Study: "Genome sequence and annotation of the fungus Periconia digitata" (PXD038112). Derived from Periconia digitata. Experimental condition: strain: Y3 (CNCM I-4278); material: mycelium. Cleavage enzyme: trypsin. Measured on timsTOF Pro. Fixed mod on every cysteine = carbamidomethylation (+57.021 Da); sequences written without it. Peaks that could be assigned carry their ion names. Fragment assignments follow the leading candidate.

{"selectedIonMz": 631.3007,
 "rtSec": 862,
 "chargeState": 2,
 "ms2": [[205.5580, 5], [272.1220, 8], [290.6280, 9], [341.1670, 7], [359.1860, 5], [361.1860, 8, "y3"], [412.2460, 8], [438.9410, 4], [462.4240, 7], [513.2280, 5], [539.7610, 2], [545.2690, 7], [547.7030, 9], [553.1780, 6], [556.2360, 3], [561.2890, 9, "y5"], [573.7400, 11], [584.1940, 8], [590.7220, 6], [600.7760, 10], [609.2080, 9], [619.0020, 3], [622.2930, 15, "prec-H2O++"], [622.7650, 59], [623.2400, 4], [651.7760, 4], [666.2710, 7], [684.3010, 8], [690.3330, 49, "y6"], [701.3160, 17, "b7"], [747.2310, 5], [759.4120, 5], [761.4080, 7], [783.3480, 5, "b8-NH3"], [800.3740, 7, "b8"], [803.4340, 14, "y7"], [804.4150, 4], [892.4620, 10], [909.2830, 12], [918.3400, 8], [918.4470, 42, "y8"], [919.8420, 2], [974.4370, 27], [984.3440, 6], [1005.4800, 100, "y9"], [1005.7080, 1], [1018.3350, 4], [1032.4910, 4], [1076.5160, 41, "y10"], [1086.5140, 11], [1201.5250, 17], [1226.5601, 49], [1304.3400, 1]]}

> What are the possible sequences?
ANASDLEVTGER
Probability correct: 99%

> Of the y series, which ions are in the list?
y3, y5, y6, y7, y8, y9 and y10.

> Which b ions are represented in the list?
b7 and b8.